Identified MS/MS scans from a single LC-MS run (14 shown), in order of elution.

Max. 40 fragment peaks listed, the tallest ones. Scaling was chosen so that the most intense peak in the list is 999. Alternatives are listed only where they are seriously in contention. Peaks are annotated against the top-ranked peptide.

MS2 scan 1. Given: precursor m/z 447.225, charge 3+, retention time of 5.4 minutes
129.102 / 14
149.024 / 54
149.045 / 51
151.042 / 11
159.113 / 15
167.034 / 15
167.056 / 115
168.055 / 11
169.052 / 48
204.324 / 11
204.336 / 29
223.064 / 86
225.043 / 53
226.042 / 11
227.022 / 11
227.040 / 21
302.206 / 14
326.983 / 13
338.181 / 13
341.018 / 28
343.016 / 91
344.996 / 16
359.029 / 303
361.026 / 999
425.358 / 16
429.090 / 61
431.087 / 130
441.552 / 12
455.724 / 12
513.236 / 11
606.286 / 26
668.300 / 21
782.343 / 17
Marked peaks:
338.181: y2
668.300: y5
782.343: y6
455.724: y7^2+
513.236: y8^2+
606.286: y10^2+
441.552: precursor-17^3+
Leading candidate: KSVDKNSNEYR (90%)

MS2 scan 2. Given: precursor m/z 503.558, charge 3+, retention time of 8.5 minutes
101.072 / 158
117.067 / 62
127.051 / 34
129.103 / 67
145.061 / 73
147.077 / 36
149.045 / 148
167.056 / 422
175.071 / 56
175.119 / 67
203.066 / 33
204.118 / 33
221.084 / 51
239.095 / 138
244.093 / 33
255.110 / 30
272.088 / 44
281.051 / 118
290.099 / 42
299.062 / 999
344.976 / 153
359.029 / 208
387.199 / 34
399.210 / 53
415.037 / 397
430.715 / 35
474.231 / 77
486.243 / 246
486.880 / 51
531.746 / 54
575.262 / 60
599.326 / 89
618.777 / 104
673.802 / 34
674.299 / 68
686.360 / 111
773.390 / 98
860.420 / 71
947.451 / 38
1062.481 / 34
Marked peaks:
175.119: y1
399.210: y3
486.243: y4
599.326: y5
686.360: y6
773.390: y7
387.199: y7^2+
860.420: y8
430.715: y8^2+
947.451: y9
474.231: y9^2+
1062.481: y10
531.746: y10^2+
575.262: y11^2+
618.777: y12^2+
145.061: b2
673.802: y13-18^2+
674.299: y13-17^2+
127.051: b2-18
255.110: b3-18
117.067: a2
272.088: internal-SSD-18
290.099: internal-SSD
101.072: imm(Q)
Leading candidate: GSQSSDSSSSLSSHR (99%)

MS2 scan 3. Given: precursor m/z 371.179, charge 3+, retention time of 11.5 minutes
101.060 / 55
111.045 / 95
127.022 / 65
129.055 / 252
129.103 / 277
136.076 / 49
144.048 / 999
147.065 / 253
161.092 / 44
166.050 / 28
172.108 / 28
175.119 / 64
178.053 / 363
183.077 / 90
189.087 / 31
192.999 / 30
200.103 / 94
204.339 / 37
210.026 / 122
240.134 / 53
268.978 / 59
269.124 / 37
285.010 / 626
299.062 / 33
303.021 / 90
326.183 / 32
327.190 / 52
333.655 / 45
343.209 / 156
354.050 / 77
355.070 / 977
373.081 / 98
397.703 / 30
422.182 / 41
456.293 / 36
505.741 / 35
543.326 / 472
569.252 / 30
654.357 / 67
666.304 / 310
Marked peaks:
175.119: y1
422.182: y3
569.252: y4
666.304: y5
333.655: y5^2+
397.703: y6^2+
505.741: y8^2+
189.087: b2
161.092: a2
Leading candidate: TSEKPFSC[Carbamidomethyl]R (90%)

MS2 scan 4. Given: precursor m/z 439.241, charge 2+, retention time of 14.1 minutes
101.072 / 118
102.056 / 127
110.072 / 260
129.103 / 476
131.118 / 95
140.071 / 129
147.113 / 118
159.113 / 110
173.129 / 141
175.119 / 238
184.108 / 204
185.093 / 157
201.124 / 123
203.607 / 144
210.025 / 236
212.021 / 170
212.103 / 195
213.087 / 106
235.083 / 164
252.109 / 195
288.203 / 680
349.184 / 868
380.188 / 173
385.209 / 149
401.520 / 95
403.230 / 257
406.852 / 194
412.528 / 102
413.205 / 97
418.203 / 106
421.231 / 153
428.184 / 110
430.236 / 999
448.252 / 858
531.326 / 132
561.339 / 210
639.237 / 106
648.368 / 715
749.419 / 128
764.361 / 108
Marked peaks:
175.119: y1
349.184: y3
448.252: y4
561.339: y5
648.368: y6
749.419: y7
212.103: b2-18
213.087: b2-17
413.205: b4-17
101.072: a1
173.129: internal-SL-28
201.124: internal-SL
Leading candidate: QTSLVSSR (99%)

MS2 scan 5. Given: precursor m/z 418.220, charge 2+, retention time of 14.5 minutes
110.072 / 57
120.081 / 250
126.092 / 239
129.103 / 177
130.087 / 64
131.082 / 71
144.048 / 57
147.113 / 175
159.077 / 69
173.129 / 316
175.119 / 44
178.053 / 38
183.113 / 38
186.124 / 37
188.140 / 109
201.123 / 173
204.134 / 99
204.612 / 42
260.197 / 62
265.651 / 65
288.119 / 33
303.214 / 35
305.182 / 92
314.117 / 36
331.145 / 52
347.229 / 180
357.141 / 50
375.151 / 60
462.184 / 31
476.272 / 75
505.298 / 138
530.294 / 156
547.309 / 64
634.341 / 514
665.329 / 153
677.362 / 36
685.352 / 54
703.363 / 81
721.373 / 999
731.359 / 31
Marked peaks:
147.113: y1
530.294: y5
265.651: y5^2+
677.362: y6
159.077: b2
129.103: y1-18
130.087: y1-17
131.082: a2
120.081: imm(F)
Leading candidate: SAFPAQSK (90%)

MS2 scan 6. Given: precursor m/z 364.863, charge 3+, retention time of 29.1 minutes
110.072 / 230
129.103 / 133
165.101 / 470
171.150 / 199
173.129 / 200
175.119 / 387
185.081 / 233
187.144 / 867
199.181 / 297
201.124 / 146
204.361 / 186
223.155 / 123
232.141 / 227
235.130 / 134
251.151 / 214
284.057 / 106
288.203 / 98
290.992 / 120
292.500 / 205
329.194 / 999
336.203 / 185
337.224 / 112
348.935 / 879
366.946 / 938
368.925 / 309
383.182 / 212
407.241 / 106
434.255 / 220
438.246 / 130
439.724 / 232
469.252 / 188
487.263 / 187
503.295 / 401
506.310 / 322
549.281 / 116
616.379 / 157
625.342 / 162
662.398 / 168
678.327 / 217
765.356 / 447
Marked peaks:
434.255: y3
549.281: y4
678.327: y5
765.356: y6
383.182: y6^2+
439.724: y7^2+
129.103: y1-18
487.263: y8-18^2+
187.144: a2
Leading candidate: TLLSEDMRK (99%)
Likely interfering peptide: VVHLGVGTPGR/3 at m/z 364.55, with y1 175.119, y2 232.141, y3 329.194, b3 336.203, b5 506.310, b7 662.398

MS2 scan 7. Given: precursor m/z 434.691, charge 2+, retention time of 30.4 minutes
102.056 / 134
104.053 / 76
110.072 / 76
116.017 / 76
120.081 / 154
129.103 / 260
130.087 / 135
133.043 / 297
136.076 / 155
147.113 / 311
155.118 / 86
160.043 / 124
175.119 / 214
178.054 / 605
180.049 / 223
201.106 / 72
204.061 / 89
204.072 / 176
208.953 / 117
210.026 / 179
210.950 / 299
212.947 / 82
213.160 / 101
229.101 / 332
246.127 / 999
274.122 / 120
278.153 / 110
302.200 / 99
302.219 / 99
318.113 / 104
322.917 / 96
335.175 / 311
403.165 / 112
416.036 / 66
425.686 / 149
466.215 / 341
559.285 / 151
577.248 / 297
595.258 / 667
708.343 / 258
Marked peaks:
147.113: y1
278.153: y2
335.175: y3
466.215: y4
595.258: y5
708.343: y6
274.122: b2
403.165: b3
129.103: y1-18
130.087: y1-17
577.248: y5-18
133.043: a1
246.127: a2
425.686: precursor-18^2+
318.113: internal-EMG
102.056: imm(E)
104.053: imm(M)
Leading candidate: C[Carbamidomethyl]LEMGMK (99%)

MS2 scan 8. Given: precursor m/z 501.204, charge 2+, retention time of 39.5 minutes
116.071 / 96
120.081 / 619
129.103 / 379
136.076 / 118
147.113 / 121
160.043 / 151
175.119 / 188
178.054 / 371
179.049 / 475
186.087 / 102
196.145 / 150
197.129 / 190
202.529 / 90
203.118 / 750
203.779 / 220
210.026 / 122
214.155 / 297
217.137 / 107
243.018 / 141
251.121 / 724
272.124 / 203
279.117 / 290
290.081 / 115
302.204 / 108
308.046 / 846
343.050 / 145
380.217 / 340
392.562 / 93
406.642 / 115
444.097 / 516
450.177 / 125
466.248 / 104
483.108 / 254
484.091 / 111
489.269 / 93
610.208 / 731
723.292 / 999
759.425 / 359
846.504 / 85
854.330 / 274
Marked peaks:
175.119: y1
450.177: y3
610.208: y4
723.292: y5
854.330: y6
279.117: b2
251.121: a2
120.081: imm(F)
Leading candidate: FMIC[Carbamidomethyl]C[Carbamidomethyl]DR (99%)

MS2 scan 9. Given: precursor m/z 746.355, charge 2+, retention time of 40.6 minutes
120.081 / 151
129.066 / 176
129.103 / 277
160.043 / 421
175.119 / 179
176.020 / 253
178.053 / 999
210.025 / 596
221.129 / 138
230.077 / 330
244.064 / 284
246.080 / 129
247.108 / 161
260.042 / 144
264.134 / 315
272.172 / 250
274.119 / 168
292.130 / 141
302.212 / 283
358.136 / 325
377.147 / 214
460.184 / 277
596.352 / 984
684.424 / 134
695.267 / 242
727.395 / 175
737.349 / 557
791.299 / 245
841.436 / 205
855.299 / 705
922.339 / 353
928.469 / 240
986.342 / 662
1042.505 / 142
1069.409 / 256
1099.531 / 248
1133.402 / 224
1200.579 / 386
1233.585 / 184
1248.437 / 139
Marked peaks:
175.119: y1
272.172: y2
596.352: y6
727.395: y7
841.436: y8
928.469: y9
1042.505: y10
1099.531: y11
1200.579: y12
292.130: b2
274.119: b2-18
264.134: a2
737.349: precursor-18^2+
Leading candidate: QYTGNSNMPGGLPR (99%)
Likely interfering peptide: GANDFMC[Carbamidomethyl]DEM[Oxidation]ER/2 at m/z 745.77, with b2 129.066, b4 358.136, y5 695.267, y6 855.299, y7 986.342, y8 1133.402, y9 1248.437

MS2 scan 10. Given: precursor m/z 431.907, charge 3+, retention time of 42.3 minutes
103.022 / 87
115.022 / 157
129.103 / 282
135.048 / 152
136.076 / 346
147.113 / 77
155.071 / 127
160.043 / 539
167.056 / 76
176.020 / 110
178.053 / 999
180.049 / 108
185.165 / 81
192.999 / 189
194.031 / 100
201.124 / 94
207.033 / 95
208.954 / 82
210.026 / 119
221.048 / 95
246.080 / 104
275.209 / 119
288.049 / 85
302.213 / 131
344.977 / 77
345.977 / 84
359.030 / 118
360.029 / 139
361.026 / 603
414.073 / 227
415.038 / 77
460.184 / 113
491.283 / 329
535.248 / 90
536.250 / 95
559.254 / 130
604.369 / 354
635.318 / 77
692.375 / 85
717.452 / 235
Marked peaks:
147.113: y1
275.209: y2
604.369: y5
129.103: y1-18
460.184: b4-18
Leading candidate: SNFELVSELKK (85%)

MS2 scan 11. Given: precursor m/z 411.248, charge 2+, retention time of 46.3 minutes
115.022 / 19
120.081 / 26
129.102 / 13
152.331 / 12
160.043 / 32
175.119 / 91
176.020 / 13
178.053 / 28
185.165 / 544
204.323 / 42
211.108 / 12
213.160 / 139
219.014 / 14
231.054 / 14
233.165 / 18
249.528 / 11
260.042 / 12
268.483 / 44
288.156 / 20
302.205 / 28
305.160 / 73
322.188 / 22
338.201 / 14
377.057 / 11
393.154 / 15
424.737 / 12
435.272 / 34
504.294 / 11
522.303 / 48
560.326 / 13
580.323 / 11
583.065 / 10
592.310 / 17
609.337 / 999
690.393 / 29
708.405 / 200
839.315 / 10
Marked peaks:
175.119: y1
322.188: y2
435.272: y3
522.303: y4
609.337: y5
708.405: y6
213.160: b2
305.160: y2-17
504.294: y4-18
592.310: y5-17
690.393: y6-18
185.165: a2
288.156: internal-SSI
120.081: imm(F)
Leading candidate: IVSSIFR (99%)

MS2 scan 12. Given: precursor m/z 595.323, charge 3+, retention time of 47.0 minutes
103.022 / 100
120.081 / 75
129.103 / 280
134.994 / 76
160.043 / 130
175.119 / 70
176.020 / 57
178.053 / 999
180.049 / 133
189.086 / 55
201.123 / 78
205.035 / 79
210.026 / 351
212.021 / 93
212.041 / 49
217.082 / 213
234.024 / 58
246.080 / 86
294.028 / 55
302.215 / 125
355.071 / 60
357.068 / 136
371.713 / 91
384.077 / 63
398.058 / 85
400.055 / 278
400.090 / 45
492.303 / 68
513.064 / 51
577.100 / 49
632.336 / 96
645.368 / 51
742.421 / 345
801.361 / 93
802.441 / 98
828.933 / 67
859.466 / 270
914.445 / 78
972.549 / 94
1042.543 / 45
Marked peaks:
175.119: y1
645.368: y6
742.421: y7
371.713: y7^2+
492.303: y9^2+
801.361: b7
914.445: b8
1042.543: b9
Leading candidate: KGEIEEDLKPNGVLSR (90%)

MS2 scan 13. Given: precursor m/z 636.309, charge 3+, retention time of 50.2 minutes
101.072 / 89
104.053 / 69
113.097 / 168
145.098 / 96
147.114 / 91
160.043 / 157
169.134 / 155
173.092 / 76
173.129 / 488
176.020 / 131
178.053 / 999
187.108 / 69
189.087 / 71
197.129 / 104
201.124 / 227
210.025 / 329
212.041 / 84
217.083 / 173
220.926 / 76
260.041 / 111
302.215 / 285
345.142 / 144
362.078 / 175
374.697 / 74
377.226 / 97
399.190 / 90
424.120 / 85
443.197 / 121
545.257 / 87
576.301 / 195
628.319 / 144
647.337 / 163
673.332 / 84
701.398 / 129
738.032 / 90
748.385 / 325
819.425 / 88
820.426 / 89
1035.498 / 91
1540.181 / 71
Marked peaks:
147.114: y1
576.301: y5
647.337: y6
748.385: y7
374.697: y7^2+
819.425: y8
1035.498: y10
201.124: b2
545.257: b5
399.190: b4-18
173.129: a2
345.142: internal-SEQ
443.197: internal-PVMD
101.072: imm(Q)
104.053: imm(M)
820.426: y8 isotope
Leading candidate: SLSEQPVMDTATATEQAK (90%)

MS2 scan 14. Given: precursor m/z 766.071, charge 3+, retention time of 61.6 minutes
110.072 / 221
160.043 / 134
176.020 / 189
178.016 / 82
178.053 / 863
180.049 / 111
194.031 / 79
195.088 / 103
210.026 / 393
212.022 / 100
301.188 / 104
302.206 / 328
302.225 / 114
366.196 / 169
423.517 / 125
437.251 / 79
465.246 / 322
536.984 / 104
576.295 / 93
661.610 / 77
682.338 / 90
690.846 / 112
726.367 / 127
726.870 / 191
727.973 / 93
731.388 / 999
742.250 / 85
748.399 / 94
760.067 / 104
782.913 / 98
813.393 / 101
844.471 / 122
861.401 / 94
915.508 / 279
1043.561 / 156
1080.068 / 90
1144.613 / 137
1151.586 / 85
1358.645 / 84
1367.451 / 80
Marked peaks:
731.388: y7
366.196: y7^2+
844.471: y8
915.508: y9
1043.561: y10
1144.613: y11
195.088: b2
813.393: b7
1151.586: b10
576.295: b10^2+
690.846: b12^2+
726.367: b13^2+
782.913: b14^2+
682.338: b12-17^2+
760.067: precursor-17^3+
110.072: imm(H)
726.870: b13^2+ isotope
Leading candidate: HGYEKPTPIQTQAIPAIMSGR at M+1 (90%)

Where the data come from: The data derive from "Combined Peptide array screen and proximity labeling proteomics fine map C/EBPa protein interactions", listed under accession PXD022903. The sample material stems from Homo sapiens. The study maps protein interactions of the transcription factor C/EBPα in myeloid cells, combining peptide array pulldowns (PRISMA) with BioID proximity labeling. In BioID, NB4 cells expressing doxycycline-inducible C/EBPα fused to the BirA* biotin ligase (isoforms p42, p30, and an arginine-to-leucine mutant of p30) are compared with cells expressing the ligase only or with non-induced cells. Proteins were proteolysed with trypsin. Acquired with HCD fragmentation.